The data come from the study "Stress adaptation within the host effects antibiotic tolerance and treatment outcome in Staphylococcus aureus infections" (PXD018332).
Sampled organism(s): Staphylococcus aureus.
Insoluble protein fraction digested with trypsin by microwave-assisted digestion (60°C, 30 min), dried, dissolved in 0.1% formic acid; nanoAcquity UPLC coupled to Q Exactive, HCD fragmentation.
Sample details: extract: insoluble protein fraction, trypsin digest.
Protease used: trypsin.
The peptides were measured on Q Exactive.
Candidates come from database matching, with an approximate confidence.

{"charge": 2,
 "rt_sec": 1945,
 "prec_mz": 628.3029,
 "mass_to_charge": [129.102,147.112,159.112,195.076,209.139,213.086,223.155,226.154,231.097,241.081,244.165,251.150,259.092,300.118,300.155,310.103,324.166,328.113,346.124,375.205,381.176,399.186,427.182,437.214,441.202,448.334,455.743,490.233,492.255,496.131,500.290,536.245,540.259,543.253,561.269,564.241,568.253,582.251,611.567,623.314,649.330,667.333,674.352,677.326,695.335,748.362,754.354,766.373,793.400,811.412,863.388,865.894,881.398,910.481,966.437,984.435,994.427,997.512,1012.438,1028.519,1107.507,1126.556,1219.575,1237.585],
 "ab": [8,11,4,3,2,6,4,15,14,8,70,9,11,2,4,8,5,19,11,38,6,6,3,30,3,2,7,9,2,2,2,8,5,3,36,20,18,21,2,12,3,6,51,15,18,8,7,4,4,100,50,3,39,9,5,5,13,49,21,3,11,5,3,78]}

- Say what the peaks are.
  147.112 y1 +K
244.165 y2 +P
375.205 y3 +M
490.233 y4 +D
561.269 y5 +A
674.352 y6 +L
811.412 y7 +H
910.481 y8 +V
455.743 y8^2
997.512 y9 +S
1126.556 y10 +E
259.092 b2 +EE
346.124 b3 +S
582.251 b5 +VH
695.335 b6 +L
766.373 b7 +A
881.398 b8 +D
441.202 b8^2
1012.438 b9 +M
129.102 y1-H2O
226.154 y2-H2O
543.253 y5-H2O
793.400 y7-H2O
241.081 b2-H2O
328.113 b3-H2O
427.182 b4-H2O
564.241 b5-H2O
677.326 b6-H2O
748.362 b7-H2O
863.388 b8-H2O
994.427 b9-H2O
231.097 a2
223.155 int. HL-CO
251.150 int. HL
300.155 int. LAD
324.166 int. SVH
437.214 int. HLAD

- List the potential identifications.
  EESVHLADMPK
Match confidence: 99%

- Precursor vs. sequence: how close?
  Calculation gives m/z 628.3030, hence an error of -0.2 ppm.

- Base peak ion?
  m/z 811.412 corresponds to y7, i.e. the last 7 residues (HLADMPK), charge 1+.